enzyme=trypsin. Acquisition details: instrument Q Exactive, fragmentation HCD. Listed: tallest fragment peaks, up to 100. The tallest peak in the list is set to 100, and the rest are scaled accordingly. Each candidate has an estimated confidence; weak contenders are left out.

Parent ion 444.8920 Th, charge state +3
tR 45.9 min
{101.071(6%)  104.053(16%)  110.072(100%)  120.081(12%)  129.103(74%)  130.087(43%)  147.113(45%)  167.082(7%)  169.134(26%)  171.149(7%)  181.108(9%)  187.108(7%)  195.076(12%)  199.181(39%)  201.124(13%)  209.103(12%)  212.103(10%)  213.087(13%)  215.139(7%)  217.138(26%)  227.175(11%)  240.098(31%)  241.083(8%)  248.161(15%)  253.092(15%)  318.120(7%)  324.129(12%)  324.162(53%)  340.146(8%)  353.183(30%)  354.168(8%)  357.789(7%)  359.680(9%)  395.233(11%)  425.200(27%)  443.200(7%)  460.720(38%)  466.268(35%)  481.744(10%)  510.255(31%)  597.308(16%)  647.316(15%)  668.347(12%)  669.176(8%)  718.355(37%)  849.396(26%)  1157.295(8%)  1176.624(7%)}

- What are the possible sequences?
  QELLMAHDFTK
Assignment confidence: 0.99
Could also be: none in contention

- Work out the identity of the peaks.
  110.072 immonium H, 129.103 y1-H2O, 324.162 y5++, 147.113 y1, 130.087 y1-NH3, 199.181 internal LL-CO, 460.720 b8-H2O++, 718.355 y6, 466.268 b4-H2O, 510.255 y4, 240.098 b2-H2O, 353.183 b3-H2O, 425.200 y7++, 849.396 y7, 104.053 immonium M, 597.308 b5-H2O, 647.316 y5, 248.161 y2, 253.092 internal HD, 324.129 internal AHD, 668.347 b6-H2O, 120.081 immonium F, 209.103 internal AH, 227.175 internal LL, 395.233 y3, 481.744 y8++, 359.680 y6++, 181.108 internal AH-CO, 340.146 internal MAH, 354.168 b3-NH3, 241.083 b2-NH3, 101.071 a1

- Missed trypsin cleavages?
  Missed cleavages: none.

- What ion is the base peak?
  At m/z 110.072 the ion is immonium H, which denotes the immonium ion of histidine.

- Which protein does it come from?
  EH domain-containing protein 2 (EHD2, Q9NZN4), residues 360 to 370.